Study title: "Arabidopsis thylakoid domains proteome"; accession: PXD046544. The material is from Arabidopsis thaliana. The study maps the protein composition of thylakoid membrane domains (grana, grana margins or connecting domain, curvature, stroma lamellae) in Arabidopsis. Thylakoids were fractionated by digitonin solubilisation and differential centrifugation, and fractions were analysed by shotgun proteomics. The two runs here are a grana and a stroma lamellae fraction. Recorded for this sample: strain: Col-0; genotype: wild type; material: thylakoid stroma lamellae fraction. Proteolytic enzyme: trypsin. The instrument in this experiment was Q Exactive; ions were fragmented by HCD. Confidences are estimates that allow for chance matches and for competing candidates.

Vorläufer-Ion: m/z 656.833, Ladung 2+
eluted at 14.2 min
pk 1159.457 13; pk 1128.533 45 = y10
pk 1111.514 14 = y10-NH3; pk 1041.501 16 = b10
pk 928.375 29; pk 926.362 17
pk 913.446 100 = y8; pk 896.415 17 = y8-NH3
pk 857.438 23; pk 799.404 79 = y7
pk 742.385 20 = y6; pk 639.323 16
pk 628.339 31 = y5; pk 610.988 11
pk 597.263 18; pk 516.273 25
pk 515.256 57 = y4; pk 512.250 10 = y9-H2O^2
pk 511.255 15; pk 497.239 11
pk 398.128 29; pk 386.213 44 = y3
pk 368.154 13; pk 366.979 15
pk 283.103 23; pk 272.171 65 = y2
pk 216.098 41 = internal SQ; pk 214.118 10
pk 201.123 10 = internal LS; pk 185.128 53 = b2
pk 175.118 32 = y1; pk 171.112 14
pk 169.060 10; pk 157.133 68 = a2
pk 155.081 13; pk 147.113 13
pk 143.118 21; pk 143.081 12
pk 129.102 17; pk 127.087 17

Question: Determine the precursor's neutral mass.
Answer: Neutral mass: 1311.651 Da; formula: (m/z − 1.00728) × 2.

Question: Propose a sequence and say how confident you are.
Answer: ALSQNGNIENPR
Estimated confidence: confident, 99%

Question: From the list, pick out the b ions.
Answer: b2 and b10.

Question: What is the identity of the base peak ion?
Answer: What appears at m/z 913.446 is y8, namely the last 8 residues (NGNIENPR), charge 1+.

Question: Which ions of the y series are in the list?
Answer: y1, y2, y3, y4, y5, y6, y7, y8 and y10.